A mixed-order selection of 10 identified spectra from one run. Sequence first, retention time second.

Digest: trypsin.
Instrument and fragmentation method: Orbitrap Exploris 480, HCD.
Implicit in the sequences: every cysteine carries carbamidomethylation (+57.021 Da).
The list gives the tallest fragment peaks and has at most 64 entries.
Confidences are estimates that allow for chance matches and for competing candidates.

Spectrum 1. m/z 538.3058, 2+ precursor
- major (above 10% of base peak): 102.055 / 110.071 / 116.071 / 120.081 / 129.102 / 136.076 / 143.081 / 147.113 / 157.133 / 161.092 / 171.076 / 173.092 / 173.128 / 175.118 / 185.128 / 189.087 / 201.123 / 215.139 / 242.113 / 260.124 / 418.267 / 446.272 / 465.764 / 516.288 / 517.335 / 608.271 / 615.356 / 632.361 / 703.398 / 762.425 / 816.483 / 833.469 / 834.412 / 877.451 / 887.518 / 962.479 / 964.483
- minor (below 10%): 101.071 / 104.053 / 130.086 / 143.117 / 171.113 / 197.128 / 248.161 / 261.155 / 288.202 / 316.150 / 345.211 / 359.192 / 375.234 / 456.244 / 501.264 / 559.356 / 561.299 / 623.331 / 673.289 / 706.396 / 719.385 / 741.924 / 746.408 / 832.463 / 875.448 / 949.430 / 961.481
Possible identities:
1) STAIADVGLTK: 0.99
Marked peaks: y7 (703.398) | b3-H2O (242.113) | y9 (887.518) | y8 (816.483) | b2-H2O (171.076) | a2 (161.092) | b2 (189.087) | int. AI-CO (157.133) | y1-H2O (129.102) | b3 (260.124) | y6 (632.361) | y5 (517.335) | int. LT (215.139) | y4 (418.267) | y1 (147.113) | int. AI (185.128) | int. TA (173.092) | y2 (248.161) | int. LT-H2O (197.128) | int. GL (171.113) | int. GL-CO (143.117) | y1-NH3 (130.086)
Further peaks fit a co-eluting peptide: LSDFVQVNR (2+, m/z 539.29): y1 (175.118) | b2 (201.123) | b3 (316.150) | y4 (516.288) | y5 (615.356) | y6 (762.425) | y7 (877.451) | y8 (964.483)
Retention time: 64.5 min

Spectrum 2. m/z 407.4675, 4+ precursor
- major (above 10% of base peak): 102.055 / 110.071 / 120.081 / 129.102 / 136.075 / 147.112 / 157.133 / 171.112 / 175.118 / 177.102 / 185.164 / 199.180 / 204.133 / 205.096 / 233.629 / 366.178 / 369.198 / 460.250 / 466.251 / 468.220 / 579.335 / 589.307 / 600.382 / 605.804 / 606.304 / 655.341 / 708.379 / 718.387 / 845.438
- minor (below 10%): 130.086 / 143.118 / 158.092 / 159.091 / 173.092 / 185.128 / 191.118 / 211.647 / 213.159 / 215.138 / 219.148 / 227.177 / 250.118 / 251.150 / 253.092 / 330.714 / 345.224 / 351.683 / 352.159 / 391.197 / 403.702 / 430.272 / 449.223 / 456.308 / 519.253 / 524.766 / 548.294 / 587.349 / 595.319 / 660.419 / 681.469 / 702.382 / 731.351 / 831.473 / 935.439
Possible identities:
1) IGFVDHLHELPGHR: 0.99
Marked peaks: y4 (466.251) | imm F (120.081) | int. GF-CO (177.102) | y1 (175.118) | imm H (110.071) | y4(2+) (233.629) | y7 (845.438) | y11(2+) (655.341) | int. GF (205.096) | y6 (708.379) | y5 (579.335) | imm E (102.055) | y10(2+) isotope (606.304) | y10(2+) (605.804) | y3 (369.198) | b2 (171.112) | int. DHL (366.178) | y1-NH3 (158.092) | a2 (143.118) | int. VDH (352.159) | b9(2+) (524.766) | int. DH (253.092) | int. HL (251.150) | y9(2+) (548.294) | y4-NH3 (449.223)
Retention time: 64.0 min

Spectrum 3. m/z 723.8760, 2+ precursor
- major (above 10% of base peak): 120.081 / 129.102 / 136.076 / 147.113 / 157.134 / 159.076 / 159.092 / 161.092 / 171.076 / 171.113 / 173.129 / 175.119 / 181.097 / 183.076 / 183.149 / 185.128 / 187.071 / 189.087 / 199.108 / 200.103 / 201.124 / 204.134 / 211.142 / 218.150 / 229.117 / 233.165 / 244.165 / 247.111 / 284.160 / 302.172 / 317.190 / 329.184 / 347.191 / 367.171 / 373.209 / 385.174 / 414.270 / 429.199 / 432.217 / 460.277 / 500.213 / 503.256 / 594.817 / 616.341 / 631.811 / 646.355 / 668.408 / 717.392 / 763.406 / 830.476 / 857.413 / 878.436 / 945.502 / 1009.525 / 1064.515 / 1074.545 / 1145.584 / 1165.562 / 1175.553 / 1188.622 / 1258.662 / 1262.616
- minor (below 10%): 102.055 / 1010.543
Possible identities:
1) TSLAEDLAWLEAK: 0.99
Marked peaks: y10 (1145.584) | y9 (1074.545) | b3-H2O (284.160) | b2 (189.087) | y8 (945.502) | y6 (717.392) | y5 (646.355) | b3 (302.172) | a2 (161.092) | y4 (460.277) | imm W (159.092) | y7 (830.476) | y2-NH3 (201.124) | y2 (218.150) | y1-H2O (129.102) | y1 (147.113) | y3 (347.191) | y11 (1258.662) | b4 (373.209) | y3-H2O (329.184) | int. LAED (429.199) | b2-H2O (171.076) | imm E (102.055)
Retention time: 117.6 min

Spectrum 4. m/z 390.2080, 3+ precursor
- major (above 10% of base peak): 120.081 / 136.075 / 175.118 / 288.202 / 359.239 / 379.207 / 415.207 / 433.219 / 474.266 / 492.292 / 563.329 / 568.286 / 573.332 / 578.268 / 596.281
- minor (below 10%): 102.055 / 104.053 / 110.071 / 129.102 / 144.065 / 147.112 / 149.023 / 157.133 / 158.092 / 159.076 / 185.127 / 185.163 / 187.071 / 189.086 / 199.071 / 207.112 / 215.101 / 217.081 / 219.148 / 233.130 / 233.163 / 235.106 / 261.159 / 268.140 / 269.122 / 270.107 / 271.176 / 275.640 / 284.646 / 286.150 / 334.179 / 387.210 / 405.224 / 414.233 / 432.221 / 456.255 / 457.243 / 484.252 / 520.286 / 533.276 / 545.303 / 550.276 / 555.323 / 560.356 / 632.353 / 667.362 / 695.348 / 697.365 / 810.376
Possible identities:
1) ERFYVDAIR: 0.99
Marked peaks: y4 (474.266) | b4 (596.281) | imm Y (136.075) | y3 (359.239) | y1 (175.118) | imm F (120.081) | a4 (568.286) | b3 (433.219) | y2 (288.202) | b3-H2O (415.207) | b4-H2O (578.268) | y5 (573.332) | b2 (286.150) | y8(2+) (520.286) | y4-H2O (456.255) | a3 (405.224) | y2-NH3 (271.176) | int. AI-CO (157.133) | int. DA-CO (159.076) | b2-NH3 (269.122) | b2-H2O (268.140) | b5 (695.348) | y4-NH3 (457.243) | b6 (810.376) | int. DA (187.071) | a1 (102.055) | y1-NH3 (158.092) | int. VD (215.101) | int. AI (185.127) | y5-H2O (555.323)
Retention time: 62.5 min

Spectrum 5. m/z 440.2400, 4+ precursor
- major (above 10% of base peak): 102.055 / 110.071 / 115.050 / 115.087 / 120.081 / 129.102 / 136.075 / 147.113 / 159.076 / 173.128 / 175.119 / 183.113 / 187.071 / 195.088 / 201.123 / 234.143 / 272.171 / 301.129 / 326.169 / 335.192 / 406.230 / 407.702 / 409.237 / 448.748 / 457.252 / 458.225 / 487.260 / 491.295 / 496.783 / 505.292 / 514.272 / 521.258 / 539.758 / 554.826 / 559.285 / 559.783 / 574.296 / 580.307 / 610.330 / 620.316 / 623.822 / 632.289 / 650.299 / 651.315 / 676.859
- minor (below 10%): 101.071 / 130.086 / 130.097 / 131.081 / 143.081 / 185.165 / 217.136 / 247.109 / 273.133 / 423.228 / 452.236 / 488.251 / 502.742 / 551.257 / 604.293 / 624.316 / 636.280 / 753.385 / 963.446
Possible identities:
1) KKEERPQLVEDATSK: 0.99
Marked peaks: b2(2+) (129.102) | b8(2+) (505.292) | imm E (102.055) | y5 (521.258) | y6 (650.299) | b7(2+) (448.748) | y3 (335.192) | y2 (234.143) | b9(2+) (554.826) | y6-H2O (632.289) | y1 (147.113) | b11(2+) (676.859) | y4 (406.230) | b8-NH3(2+) (496.783) | y1-NH3 (130.086) | imm Q (101.071)
Retention time: 38.4 min

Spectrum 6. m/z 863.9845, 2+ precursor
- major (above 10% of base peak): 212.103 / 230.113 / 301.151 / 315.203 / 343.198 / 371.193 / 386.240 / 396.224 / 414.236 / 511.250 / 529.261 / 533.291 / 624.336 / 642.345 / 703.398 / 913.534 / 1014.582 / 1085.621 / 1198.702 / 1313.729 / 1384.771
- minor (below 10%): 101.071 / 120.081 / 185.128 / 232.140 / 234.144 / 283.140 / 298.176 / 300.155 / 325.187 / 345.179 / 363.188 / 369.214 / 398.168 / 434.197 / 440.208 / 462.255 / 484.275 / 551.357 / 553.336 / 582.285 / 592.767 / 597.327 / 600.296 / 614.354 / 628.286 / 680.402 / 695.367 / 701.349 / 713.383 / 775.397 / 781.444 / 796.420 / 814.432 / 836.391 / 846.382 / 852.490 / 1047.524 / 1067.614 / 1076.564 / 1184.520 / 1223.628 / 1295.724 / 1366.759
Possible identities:
1) GTALADIATPLGIAVESK: 0.99
Marked peaks: y11 (1085.621) | y9 (913.534) | y10 (1014.582) | y13 (1313.729) | b3-H2O (212.103) | y14 (1384.771) | b6 (529.261) | y12 (1198.702) | y5 (533.291) | b3 (230.113) | b6-H2O (511.250) | b7 (642.345) | b4 (343.198) | b7-H2O (624.336) | y7 (703.398) | b5 (414.236) | a4 (315.203) | a5 (386.240) | int. ALAD (371.193) | b5-H2O (396.224) | int. LAD (300.155) | y4 (462.255) | y3 (363.188) | y2 (234.144) | y11-H2O (1067.614) | b8 (713.383) | b9-H2O (796.420) | int. AL (185.128) | b8-H2O (695.367) | b9 (814.432) | b4-H2O (325.187) | int. TPLG (369.214) | a7 (614.354) | y3-H2O (345.179) | y13-H2O (1295.724) | int. PLGIAV (551.357) | y14-H2O (1366.759)
Further peaks fit a co-eluting peptide: VFQQFSTLDLISDGR (2+, m/z 863.44): y2 (232.140) | y4 (434.197) | y7 (775.397) | y10 (1076.564) | y11 (1223.628)
Retention time: 116.4 min

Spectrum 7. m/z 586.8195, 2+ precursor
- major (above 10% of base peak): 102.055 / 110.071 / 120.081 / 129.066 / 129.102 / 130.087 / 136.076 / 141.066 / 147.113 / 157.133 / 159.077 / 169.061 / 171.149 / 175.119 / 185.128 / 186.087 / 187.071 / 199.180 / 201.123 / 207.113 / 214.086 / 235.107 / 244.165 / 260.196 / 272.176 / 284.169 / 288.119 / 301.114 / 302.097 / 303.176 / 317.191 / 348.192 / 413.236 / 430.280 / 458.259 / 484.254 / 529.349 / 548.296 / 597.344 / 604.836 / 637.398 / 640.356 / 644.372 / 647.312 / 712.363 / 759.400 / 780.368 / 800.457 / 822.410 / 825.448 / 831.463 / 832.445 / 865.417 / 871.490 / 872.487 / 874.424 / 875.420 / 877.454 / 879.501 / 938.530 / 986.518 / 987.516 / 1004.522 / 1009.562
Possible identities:
1) YALLDLAEHK: 0.99
Marked peaks: imm Y (136.076) | b2 (235.107) | y7 (825.448) | y6 (712.363) | y8 (938.530) | a2 (207.113) | y1-H2O (129.102) | y1 (147.113) | imm H (110.071) | imm E (102.055) | b3 (348.192) | y9 (1009.562) | y1-NH3 (130.087) | y2 (284.169) | y4 (484.254)
Further peaks fit a co-eluting peptide: ADDIDDVIAAR (2+, m/z 587.29): y1 (175.119) | b2 (187.071) | b3 (302.097) | y3 (317.191) | y4 (430.280) | y5 (529.349) | y6 (644.372) | y7 (759.400) | y8 (872.487) | y9 (987.516)
Retention time: 77.6 min

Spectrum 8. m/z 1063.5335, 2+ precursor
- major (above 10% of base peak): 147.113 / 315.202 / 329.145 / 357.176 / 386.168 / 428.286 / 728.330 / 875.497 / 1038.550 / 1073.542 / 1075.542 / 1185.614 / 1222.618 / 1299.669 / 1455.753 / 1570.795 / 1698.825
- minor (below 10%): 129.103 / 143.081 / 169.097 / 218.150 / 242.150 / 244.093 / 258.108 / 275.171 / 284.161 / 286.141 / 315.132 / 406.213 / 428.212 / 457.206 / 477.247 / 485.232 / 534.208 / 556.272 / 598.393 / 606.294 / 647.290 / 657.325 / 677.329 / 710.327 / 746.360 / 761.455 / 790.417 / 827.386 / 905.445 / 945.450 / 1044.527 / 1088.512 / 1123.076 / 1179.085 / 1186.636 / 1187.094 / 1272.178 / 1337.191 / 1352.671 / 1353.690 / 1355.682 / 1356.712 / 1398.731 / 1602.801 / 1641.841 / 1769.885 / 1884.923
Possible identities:
1) AAVDAGADGVNFYNYGLIPAK: 0.99
Marked peaks: y3 (315.202) | y11 (1299.669) | y13 (1455.753) | y16 (1698.825) | y14 (1570.795) | b4 (357.176) | y9 (1038.550) | y1 (147.113) | y10 (1185.614) | b9 (728.330) | y4 (428.286) | int. DGVN (386.168) | y8 (875.497) | y6 (598.393) | int. AVD (286.141) | y15 (1641.841) | b6 (485.232) | b5 (428.212) | y1-H2O (129.103) | b7 (556.272) | b2 (143.081) | int. PA (169.097) | b3 (242.150) | y2 (218.150) | y7 (761.455) | y12 (1398.731) | b10 (827.386) | int. DAGA (315.132) | b12 (1088.512) | int. DAG (244.093) | y17 (1769.885) | y18 (1884.923)
Further peaks fit a co-eluting peptide: ISTSEEVAQVGTISANGDKQVGLDIAEAMQK (3+, m/z 1063.87): y2 (275.171) | y3 (406.213) | y4 (477.247) | y5 (606.294) | b6 (647.290) | y6 (677.329) | b7 (746.360) | y7 (790.417) | b9 (945.450) | y10 (1075.542)
Retention time: 113.8 min

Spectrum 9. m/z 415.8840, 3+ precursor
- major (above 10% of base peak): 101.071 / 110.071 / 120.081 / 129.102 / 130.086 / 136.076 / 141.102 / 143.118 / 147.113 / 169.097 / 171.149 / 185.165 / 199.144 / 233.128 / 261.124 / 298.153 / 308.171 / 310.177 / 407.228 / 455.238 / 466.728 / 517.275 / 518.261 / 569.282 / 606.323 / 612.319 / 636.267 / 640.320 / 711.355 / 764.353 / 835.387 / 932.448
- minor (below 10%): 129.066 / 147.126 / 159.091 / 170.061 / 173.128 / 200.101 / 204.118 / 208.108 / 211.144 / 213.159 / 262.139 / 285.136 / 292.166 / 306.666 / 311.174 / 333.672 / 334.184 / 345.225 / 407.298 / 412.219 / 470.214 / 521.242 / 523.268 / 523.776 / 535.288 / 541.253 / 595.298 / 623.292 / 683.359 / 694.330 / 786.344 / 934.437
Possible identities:
1) AVHFNAAQPYK: 0.99
Marked peaks: y3 (407.228) | b6 (640.320) | y4-NH3 (518.261) | imm Q (101.071) | y1 (147.113) | y1-H2O (129.102) | y2 (310.177) | int. PY-CO (233.128) | b5 (569.282) | b7 (711.355) | y4-H2O (517.275) | y1-NH3 (130.086) | b3 (308.171) | int. PY (261.124) | imm H (110.071) | imm Y (136.076) | y5 (606.323) | a2 (143.118) | b4 (455.238) | imm F (120.081) | int. HFNA (470.214) | int. AQ (200.101) | y3(2+) (204.118) | b7-NH3 (694.330) | y2-H2O (292.166) | b6-NH3 (623.292) | int. HF (285.136) | y4 (535.288) | a7 (683.359)
Retention time: 46.7 min

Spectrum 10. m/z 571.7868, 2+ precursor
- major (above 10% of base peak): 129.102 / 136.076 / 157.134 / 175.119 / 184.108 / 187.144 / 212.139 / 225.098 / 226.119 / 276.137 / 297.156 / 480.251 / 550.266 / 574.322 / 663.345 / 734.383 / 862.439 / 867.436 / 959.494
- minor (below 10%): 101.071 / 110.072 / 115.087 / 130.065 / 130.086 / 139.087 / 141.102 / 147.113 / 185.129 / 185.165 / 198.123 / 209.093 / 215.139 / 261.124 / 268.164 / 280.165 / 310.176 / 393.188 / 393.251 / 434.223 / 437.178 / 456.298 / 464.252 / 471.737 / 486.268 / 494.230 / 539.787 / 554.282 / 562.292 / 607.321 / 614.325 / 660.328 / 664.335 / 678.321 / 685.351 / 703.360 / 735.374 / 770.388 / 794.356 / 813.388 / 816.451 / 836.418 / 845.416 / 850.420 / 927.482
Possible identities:
1) M[+15.9949]KPYIFGDR: 0.99
Marked peaks: y7 (867.436) | b2-CH4SO (212.139) | b2 (276.137) | y1 (175.119) | imm Y (136.076) | y6 (770.388) | y5 (607.321) | precursor-CH4SO(2+) (539.787) | y4 (494.230) | y7(2+) (434.223) | y7-NH3 (850.420)
Further peaks fit a co-eluting peptide: SHPAWTGGNQQLM[+15.9949]DR (3+, m/z 571.93): b2 (225.098) | b4 (393.188) | y4 (550.266) | y5 (678.321) | b8 (794.356)
Retention time: 51.3 min